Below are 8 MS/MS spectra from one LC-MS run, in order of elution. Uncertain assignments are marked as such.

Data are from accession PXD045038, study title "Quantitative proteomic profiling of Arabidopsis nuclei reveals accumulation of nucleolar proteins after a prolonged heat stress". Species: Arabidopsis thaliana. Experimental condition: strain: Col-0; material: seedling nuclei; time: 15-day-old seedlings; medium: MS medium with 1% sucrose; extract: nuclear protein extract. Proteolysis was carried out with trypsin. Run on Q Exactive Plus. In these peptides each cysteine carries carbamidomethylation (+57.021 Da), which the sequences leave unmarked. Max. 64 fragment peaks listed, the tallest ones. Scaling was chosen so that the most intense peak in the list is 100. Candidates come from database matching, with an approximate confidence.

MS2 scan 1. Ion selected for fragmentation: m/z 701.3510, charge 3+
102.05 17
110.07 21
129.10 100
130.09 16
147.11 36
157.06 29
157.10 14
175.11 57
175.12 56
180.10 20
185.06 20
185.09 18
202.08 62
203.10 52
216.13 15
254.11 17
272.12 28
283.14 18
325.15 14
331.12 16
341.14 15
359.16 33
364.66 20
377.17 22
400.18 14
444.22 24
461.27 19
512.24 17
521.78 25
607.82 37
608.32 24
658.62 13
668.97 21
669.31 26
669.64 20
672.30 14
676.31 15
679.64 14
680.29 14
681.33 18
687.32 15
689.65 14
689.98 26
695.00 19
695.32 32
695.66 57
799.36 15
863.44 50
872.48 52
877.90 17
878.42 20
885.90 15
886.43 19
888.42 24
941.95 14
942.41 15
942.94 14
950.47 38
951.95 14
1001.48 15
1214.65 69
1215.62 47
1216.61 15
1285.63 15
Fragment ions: no ion series assigned
Peptide candidates: no peptide assigned

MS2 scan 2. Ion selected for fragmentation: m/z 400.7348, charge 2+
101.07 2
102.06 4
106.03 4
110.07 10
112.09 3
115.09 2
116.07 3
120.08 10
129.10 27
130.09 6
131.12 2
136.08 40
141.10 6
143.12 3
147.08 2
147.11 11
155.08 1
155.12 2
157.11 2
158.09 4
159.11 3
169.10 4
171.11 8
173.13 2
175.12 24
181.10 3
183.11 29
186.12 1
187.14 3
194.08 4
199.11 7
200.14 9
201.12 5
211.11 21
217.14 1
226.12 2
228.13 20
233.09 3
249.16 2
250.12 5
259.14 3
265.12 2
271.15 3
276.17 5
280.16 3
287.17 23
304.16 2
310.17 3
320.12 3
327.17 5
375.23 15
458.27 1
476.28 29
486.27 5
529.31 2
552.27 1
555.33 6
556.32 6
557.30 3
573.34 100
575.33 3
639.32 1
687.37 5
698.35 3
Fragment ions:
ion	m/z
imm. R-NH3	112.09
y1-H2O	157.11
y1-NH3	158.09
internal PT-CO	171.11
internal TV-CO	173.13
y1	175.12
internal PT-H2O	181.10
internal TV-H2O	183.11
internal PT	199.11
a2	200.14
internal TV	201.12
b2-NH3	211.11
b2	228.13
y2-NH3	259.14
y2	276.17
y5++	287.17
y3	375.23
y4-H2O	458.27
y4	476.28
y5-H2O	555.33
y5-NH3	556.32
y5	573.34
y6	687.37
Peptide candidates:
1. LNPTVTR - high, 95%

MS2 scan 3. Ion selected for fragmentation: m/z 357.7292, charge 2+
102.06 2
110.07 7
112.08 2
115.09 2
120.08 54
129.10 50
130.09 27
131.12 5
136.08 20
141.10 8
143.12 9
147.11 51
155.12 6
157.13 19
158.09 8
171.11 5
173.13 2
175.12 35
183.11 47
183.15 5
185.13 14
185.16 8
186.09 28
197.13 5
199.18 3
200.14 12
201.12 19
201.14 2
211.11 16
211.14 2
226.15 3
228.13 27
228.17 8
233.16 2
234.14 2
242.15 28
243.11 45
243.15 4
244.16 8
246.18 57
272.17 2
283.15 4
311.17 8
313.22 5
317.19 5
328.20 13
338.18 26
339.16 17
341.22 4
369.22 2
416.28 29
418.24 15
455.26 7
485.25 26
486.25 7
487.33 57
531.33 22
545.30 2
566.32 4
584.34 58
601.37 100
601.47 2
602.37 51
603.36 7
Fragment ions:
ion	m/z
y1-H2O	129.10
y1-NH3	130.09
internal GI-CO	143.12
y1	147.11
internal NA-CO	158.09
internal GI	171.11
internal NA	186.09
a2	200.14
b2-NH3	211.11
b2	228.13
y2-H2O	228.17
internal AGI	242.15
internal NAG	243.11
internal AGI 13C	243.15
y5++	244.16
y2	246.18
b4-H2O	338.18
b4-NH3	339.16
internal AGIV	341.22
y4	416.28
y5	487.33
y6-NH3	584.34
y6	601.37
Peptide candidates:
1. INAGIVK - moderate, 75%

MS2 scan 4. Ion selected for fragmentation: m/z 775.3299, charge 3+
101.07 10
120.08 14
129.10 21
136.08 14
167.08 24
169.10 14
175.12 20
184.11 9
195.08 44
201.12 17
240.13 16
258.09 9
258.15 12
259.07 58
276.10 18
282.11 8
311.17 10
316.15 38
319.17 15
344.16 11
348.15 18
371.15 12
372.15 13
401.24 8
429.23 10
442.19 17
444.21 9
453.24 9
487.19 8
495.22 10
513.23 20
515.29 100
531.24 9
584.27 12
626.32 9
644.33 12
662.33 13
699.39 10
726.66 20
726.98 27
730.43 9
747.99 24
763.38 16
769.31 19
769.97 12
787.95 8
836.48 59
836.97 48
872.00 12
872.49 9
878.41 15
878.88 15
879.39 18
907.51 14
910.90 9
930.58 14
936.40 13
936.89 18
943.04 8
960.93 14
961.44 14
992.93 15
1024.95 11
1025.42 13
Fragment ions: no ion series assigned
Peptide candidates: none found
A peptide near this m/z would explain some peaks: DSPAAAAAPDGATATKPKPPPIGPK, charge 3, m/z 776.09; its peaks: b4 371.15, b5 442.19, b6 513.23, b7 584.27, y9 930.58

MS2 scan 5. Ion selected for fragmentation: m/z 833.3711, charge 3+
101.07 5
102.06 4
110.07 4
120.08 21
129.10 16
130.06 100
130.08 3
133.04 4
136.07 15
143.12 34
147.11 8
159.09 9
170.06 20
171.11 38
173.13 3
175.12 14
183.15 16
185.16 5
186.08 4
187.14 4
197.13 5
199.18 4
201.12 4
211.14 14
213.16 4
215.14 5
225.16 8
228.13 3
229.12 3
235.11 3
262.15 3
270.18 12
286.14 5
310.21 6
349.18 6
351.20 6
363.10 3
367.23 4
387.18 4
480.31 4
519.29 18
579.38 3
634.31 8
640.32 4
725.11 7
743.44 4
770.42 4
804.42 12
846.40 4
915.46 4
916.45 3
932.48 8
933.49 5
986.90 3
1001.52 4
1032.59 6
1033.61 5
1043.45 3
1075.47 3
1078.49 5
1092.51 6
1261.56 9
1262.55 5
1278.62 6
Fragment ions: no ion series assigned
Peptide candidates: no reliable match

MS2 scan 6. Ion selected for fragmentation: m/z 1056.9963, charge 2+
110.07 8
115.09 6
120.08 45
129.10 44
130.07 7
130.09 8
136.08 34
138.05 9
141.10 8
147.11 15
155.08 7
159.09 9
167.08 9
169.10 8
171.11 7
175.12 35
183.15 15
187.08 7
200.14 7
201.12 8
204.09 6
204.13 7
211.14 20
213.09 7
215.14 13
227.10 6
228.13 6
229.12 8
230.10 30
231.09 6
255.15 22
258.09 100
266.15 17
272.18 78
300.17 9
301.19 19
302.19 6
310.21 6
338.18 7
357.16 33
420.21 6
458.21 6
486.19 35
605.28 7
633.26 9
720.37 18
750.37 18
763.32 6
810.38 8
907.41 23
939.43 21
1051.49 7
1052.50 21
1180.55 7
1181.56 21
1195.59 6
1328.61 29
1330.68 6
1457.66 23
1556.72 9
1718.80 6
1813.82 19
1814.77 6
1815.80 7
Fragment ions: no ion series assigned
Peptide candidates: no peptide assigned

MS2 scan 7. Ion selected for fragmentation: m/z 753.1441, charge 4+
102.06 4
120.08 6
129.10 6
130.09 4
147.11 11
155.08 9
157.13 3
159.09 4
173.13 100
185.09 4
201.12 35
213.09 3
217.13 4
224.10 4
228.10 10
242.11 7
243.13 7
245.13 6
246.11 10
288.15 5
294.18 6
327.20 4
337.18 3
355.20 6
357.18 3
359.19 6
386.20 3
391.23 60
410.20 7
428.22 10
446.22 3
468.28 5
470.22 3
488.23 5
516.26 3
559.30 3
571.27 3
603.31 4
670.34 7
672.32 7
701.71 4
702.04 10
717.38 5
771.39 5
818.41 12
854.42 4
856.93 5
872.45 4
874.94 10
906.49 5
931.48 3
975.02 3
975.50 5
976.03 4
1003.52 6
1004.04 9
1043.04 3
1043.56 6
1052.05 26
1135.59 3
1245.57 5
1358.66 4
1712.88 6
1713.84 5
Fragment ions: no ion series assigned
Peptide candidates: not identified

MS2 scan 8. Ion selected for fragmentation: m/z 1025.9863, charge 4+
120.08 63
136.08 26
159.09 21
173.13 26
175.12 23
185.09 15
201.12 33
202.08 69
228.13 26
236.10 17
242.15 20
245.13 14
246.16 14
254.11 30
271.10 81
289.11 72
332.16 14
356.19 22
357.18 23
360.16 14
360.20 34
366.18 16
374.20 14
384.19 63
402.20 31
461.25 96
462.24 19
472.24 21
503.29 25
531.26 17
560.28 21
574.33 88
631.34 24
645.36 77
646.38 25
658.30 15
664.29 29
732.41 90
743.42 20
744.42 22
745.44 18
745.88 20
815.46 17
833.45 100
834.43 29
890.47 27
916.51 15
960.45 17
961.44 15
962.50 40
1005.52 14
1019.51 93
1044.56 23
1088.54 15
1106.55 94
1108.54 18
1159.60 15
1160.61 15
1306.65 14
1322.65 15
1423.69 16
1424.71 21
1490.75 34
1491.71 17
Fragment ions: no ion series assigned
Peptide candidates: no confident match